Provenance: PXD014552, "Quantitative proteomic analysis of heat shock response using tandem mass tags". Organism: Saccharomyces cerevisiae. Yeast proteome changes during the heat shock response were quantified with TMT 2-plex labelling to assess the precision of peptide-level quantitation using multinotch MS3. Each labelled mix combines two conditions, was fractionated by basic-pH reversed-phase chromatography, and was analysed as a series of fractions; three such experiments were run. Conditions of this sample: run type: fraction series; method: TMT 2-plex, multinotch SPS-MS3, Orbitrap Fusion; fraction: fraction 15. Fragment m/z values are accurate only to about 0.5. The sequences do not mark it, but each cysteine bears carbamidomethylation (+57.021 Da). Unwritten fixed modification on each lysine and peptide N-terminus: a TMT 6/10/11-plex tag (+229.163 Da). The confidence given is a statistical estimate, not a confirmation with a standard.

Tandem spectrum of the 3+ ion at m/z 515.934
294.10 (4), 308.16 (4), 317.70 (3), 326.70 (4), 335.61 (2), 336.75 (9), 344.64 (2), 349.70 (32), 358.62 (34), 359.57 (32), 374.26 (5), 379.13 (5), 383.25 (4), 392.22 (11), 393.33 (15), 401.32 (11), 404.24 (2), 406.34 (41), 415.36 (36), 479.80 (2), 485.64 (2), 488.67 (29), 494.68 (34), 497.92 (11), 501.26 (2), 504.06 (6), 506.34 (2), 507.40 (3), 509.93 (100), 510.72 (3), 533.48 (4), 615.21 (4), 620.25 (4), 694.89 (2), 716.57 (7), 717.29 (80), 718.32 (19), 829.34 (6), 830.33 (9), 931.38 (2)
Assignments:
308.16	b3++
358.62	b4++
404.24	y3+
406.34	b5-H2O++
415.36	b5++
507.40	b7++
509.93	precursor-H2O+++
615.21	b3+
620.25	y5+
717.29	y6+
718.32	y6+ M+1
829.34	b5+
830.33	y7+
931.38	y8+
Top candidate: M(ox)THTLPSEQTR
Certainty: high, 99%
Other possibilities: n/a
Chemical formula: C61[13C]4H109N18[15N]O22S
Theoretical neutral mass: 1544.7820 Da
Intensity explained: 58%
Cleavages seen: 6 of 10
Source protein: Repressible alkaline phosphatase (PHO8, P11491)
Position in protein: 2-12
Protein's organism: Saccharomyces cerevisiae
Order not fixed by the main ion series: M1-H3, Q9-R11